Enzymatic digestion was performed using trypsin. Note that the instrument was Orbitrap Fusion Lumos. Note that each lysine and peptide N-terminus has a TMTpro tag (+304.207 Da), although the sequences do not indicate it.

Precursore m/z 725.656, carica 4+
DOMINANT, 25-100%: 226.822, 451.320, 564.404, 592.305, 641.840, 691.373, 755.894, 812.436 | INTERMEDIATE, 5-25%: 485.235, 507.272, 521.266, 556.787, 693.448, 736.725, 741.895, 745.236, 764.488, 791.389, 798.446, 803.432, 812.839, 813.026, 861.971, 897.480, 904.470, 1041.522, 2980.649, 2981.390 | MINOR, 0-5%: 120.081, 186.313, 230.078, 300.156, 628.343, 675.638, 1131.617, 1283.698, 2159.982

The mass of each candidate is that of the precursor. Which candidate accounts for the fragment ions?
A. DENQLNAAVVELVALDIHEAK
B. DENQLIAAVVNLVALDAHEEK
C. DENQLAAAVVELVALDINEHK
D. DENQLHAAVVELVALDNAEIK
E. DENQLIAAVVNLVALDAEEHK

Candidate D.

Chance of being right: 0.99
Assigned peaks:
451.320,y1
564.404,y2
693.448,y3
764.488,y4
791.389,b4
904.470,b5
1041.522,b6
521.266,b6++
556.787,b7++
592.305,b8++
641.840,b9++
691.373,b10++
755.894,b11++
812.436,b12++
861.971,b13++
803.432,b12-H2O++
230.078,int. DN
300.156,int. ALD
485.235,int. ENQL